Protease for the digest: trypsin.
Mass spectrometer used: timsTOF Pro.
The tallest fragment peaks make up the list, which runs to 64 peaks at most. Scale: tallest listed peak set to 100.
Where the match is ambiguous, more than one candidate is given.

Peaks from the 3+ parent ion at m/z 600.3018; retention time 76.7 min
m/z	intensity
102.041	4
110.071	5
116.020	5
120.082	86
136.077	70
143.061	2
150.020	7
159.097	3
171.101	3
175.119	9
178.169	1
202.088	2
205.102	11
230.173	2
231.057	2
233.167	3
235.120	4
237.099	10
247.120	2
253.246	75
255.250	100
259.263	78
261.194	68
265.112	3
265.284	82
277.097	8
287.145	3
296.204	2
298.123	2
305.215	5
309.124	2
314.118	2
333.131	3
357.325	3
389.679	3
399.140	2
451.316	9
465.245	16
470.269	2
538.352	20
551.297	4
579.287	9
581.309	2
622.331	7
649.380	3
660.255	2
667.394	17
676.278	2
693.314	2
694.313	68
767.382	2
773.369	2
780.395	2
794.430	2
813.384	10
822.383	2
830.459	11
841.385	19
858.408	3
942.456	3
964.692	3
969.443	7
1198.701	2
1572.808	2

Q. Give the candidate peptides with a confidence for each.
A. (tmtpro)-C(cam)NDFQYESK(tmtpro)
Conf.: very strong, 99%

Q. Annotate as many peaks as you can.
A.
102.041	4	n/a
110.071	5	n/a
116.020	5	n/a
120.082	86	immonium F
136.077	70	immonium Y
143.061	2	n/a
150.020	7	n/a
159.097	3	n/a
171.101	3	n/a
175.119	9	n/a
178.169	1	n/a
202.088	2	n/a
205.102	11	n/a
230.173	2	n/a
231.057	2	n/a
233.167	3	n/a
235.120	4	n/a
237.099	10	n/a
247.120	2	n/a
253.246	75	n/a
255.250	100	n/a
259.263	78	n/a
261.194	68	n/a
265.112	3	n/a
265.284	82	n/a
277.097	8	n/a
287.145	3	n/a
296.204	2	n/a
298.123	2	n/a
305.215	5	intact tag
309.124	2	n/a
314.118	2	n/a
333.131	3	n/a
357.325	3	n/a
389.679	3	n/a
399.140	2	n/a
451.316	9	y1
465.245	16	b1
470.269	2	n/a
538.352	20	y2
551.297	4	a2
579.287	9	b2
581.309	2	n/a
622.331	7	n/a
649.380	3	y3-H2O
660.255	2	n/a
667.394	17	y3
676.278	2	n/a
693.314	2	n/a
694.313	68	b3
767.382	2	n/a
773.369	2	n/a
780.395	2	n/a
794.430	2	n/a
813.384	10	a4
822.383	2	n/a
830.459	11	y4
841.385	19	b4
858.408	3	n/a
942.456	3	n/a
964.692	3	n/a
969.443	7	b5
1198.701	2	n/a
1572.808	2	n/a

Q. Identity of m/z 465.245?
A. Ion: b1. m/z: 465.245. Corresponds to the first residue (C), charge 1+.

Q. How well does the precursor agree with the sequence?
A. That is an error of -0.9 ppm, since the calculated m/z is 600.3024.

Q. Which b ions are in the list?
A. b1, b2, b3, b4 and b5.

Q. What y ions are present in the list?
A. y1, y2, y3 and y4.